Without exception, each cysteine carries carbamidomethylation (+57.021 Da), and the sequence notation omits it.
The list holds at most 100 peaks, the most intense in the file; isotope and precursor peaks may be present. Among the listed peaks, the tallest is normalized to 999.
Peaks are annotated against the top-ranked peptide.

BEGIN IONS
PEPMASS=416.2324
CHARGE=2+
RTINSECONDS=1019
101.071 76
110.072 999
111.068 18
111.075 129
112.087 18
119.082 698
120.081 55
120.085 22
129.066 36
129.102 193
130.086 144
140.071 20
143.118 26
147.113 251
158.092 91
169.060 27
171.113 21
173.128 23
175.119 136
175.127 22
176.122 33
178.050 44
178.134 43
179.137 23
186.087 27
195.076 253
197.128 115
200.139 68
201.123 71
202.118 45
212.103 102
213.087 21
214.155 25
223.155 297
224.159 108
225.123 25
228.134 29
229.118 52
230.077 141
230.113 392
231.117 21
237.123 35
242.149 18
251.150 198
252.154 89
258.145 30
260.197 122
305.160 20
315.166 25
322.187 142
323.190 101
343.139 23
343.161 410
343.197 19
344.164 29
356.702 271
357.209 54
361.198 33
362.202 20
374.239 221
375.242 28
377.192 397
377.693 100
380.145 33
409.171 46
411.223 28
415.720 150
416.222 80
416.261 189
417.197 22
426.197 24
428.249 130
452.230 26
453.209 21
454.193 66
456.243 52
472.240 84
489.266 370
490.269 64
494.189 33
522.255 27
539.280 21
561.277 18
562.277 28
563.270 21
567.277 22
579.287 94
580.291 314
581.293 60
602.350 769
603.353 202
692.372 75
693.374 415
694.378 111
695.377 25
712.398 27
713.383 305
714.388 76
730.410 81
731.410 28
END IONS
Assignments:
* 147.11 = y1
* 260.20 = y2
* 374.24 = y3
* 489.27 = y4
* 602.35 = y5
* 730.41 = y6
* 230.11 = b2
* 343.20 = b3
* 129.10 = y1-H2O
* 130.09 = y1-NH3
* 357.21 = y3-NH3
* 472.24 = y4-NH3
* 712.40 = y6-H2O
* 713.38 = y6-NH3
* 356.70 = y6-H2O++
* 212.10 = b2-H2O
* 213.09 = b2-NH3
* 202.12 = a2
* 343.16 = int. IDN
* 456.24 = int. IDNI
* 101.07 = Imm-Q
* 231.12 = b2 isotope
* 344.16 = int. IDN isotope
* 375.24 = y3 isotope
* 490.27 = y4 isotope
* 603.35 = y5 isotope
* 714.39 = y6-NH3 isotope
* 731.41 = y6 isotope
ID: TQIDNIK - very high
Modified residues: none; Chemical formula: C35H62N10O13; Backbone bonds with an ion: 6 of 6; Protein match: Glycine-rich protein (At1g66820, Q9C9N4); Location: 29-35; Measured neutral mass: 830.450 Da

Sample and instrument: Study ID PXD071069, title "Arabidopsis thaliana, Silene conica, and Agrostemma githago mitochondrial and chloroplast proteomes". Sample details: organism: Arabidopsis thaliana; strain: Col-0; material: purified chloroplasts from rosette leaves; time: about 9 weeks after sowing; medium: potting mix, short day (10 h light); extract: PreOmics iST lysis, S-trap tryptic digest. Enzyme: trypsin. Setup: Q Exactive HF, HCD.